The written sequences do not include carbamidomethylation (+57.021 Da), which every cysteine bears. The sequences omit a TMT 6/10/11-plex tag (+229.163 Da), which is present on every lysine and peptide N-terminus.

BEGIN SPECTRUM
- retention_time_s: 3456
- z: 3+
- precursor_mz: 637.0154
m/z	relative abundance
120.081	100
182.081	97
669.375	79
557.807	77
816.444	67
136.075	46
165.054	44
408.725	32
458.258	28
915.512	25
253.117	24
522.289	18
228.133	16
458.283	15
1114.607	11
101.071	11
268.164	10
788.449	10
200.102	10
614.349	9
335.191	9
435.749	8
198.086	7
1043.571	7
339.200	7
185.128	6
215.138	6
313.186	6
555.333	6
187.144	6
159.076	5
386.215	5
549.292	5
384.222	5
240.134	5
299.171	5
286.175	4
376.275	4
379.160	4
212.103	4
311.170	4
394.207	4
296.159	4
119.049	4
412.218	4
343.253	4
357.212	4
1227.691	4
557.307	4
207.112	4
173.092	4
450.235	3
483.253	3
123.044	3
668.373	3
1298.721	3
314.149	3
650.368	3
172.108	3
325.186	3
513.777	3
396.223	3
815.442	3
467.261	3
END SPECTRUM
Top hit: IDPNFVQALATLGSAY
Reliability: 99%
Modifications: only the fixed ones | Elemental formula: C85[13C]4H138N19[15N]O26 | Share of listed intensity explained: 65% | Cleavages seen: 12 of 15 | Organism: Oceanidesulfovibrio marinus | Order not fixed by the main ion series: T11-S14
Fragment matches: {"immonium Q": 101.071, "immonium F": 120.081, "immonium Y": 136.075, "SA internal": 159.076, "QA-CO internal": 172.108, "AT internal": 173.092, "y1": 182.081, "AL internal": 185.128, "TL-CO internal": 187.144, "QA internal": 200.102, "PN internal": 212.103, "TL internal": 215.138, "VQ internal": 228.133, "y2": 253.117, "LAT-H2O internal": 268.164, "LAT internal": 286.175, "VQA internal": 299.171, "QAL internal": 313.186, "b1": 343.253, "ALAT internal": 357.212, "y4-H2O": 379.160, "QALA internal": 384.222, "b2": 458.283, "b3": 555.333, "b4": 669.375, "a5": 788.449, "b5": 816.444, "b6": 915.512, "b7": 1043.571, "b8": 1114.607, "b9": 1227.691, "b10": 1298.721}

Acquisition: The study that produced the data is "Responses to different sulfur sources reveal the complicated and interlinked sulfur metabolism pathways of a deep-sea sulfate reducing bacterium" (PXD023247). Organism: Oceanidesulfovibrio marinus. Conditions of this sample: run type: fraction series; strain: CS1; material: cells. Digest: trypsin. Instrument: Q Exactive Plus, HCD.